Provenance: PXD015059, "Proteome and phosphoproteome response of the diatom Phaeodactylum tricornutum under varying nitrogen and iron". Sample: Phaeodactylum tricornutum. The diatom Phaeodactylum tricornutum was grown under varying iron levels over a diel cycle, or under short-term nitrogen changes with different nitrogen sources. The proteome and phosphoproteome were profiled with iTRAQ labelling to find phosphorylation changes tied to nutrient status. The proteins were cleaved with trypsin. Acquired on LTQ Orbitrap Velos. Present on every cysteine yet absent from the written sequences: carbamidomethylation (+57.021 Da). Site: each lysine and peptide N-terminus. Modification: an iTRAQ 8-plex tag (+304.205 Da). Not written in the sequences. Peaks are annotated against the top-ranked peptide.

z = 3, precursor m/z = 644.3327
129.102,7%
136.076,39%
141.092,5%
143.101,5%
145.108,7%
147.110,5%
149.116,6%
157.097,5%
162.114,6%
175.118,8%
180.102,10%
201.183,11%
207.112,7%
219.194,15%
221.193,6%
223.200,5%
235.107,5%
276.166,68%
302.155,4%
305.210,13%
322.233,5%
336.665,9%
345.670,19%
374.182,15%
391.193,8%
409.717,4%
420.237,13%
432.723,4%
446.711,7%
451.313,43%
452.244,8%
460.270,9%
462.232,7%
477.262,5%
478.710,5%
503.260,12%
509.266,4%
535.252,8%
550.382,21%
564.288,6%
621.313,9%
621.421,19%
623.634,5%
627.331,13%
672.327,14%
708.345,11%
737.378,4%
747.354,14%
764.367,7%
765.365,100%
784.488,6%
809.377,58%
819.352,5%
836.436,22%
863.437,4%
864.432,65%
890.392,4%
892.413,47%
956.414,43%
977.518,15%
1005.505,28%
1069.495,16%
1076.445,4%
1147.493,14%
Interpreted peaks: 136.076 [Y immonium], 305.210 [tag ion], 451.313 [y1], 452.244 [b1], 509.266 [b2], 550.382 [y2], 621.313 [y8-H2O²⁺], 621.421 [y3], 672.327 [b3], 784.488 [y4], 890.392 [b4], 1076.445 [b6], 1147.493 [b7]
Likeliest peptide: M[Oxidation]GYW[Dioxidation]DAAYAVK [90%]
Monoisotopic mass: 1929.9756 Da; Share of listed intensity explained: 20%; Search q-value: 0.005